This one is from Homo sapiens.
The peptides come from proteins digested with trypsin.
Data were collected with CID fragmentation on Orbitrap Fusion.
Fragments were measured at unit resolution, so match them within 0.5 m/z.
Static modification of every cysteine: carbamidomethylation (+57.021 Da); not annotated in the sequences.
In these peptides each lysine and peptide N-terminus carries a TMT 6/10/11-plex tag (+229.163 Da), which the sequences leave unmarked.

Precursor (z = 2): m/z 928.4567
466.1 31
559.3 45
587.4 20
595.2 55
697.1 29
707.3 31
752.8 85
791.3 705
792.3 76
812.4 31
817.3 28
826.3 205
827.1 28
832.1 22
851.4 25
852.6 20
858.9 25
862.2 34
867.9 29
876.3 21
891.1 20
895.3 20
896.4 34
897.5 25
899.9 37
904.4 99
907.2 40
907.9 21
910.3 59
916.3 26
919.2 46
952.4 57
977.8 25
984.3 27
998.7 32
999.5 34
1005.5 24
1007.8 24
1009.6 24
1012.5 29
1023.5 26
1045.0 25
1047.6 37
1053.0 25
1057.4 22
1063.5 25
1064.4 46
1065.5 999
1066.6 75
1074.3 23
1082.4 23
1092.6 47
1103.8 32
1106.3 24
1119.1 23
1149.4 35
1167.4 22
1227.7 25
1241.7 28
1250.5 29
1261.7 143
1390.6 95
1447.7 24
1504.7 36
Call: SGMTTGSTLPVEGGFW, probability 0.99
Mods: only the fixed ones
Mass error: -2.0 ppm
Backbone bonds with an ion: 10 of 15
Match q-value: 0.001
From protein: L-xylulose reductase (DCXR, Q7Z4W1)
Location: 227-242
Species: Homo sapiens
Precursor neutral mass: 1854.899 Da
Cleavage: one end was not made by the enzyme
Order not shown by the fragments: S1-T4, P10-V11, F15-W16
Peak identities: y4 at 466.1 | y5 +E at 595.2 | y7 +PV at 791.3 | y8 +L at 904.4 | y9 +T at 1005.5 | y10 +S at 1092.6 | y11 +G at 1149.4 | y12 +T at 1250.5 | b5 at 707.3 | b7 +GS at 851.4 | b8 +T at 952.4 | b9 +L at 1065.5 | b11 +PV at 1261.7 | b12 +E at 1390.6 | b13 +G at 1447.7 | b14 +G at 1504.7 | b9-18 at 1047.6 | y7 M+1 at 792.3 | b9 M+1 at 1066.6